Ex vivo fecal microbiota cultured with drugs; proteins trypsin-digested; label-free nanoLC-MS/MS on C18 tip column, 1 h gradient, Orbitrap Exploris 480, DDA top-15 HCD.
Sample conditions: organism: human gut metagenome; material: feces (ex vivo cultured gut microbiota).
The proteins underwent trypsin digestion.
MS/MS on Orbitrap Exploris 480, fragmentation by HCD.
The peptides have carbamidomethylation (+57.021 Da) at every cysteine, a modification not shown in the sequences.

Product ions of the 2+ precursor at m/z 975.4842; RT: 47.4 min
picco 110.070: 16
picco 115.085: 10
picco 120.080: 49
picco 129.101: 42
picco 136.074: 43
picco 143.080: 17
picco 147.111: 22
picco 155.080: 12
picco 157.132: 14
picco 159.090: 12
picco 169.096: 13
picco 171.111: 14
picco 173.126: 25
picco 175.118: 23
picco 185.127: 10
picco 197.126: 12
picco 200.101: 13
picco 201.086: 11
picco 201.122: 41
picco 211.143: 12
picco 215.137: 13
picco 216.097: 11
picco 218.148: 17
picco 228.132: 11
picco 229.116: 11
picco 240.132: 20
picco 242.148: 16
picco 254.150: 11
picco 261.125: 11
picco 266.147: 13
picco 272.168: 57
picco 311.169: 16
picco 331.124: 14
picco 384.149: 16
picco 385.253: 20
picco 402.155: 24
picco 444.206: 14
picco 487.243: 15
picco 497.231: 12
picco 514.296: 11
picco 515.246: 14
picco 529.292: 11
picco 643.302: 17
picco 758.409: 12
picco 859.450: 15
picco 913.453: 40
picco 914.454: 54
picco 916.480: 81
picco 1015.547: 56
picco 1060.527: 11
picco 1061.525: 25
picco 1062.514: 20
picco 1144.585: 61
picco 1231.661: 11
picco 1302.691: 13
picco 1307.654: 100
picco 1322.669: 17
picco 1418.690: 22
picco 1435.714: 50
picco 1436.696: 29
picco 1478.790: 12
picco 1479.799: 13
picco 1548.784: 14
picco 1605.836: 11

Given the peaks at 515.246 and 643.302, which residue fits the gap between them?
Gap: 128.056 | Match: glutamine (Q) | Residue mass: 128.059

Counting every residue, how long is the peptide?
Peptide length = 18 residues.

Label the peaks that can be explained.
175.118: y1 +R, 272.168: y2 +P, 385.253: y3 +I, 514.296: y4 +E, 758.409: y6 +MI, 859.450: y7 +T, 916.480: y8 +G, 1015.547: y9 +V, 1144.585: y10 +E, 1307.654: y11 +Y, 1435.714: y12 +Q, 1548.784: y13 +L, 143.080: b2 +AA, 200.101: b3 +G, 402.155: b5 +SD, 515.246: b6 +L, 643.302: b7 +Q, 1436.696: b14, 1418.690: y12-NH3, 384.149: b5-H2O, 497.231: b6-H2O, 115.085: a2, 487.243: a6, 201.122: internal-DL-CO, 211.143: internal-IP, 216.097: internal-AGS, 229.116: internal-DL, 242.148: internal-LQ, 331.124: internal-AGSD, 444.206: internal-SDLQ, 136.074: imm Y

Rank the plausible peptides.
AAGSDLQYEVGTMIEIPR
ID confidence: very high

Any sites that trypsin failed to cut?
Missed sites: 0.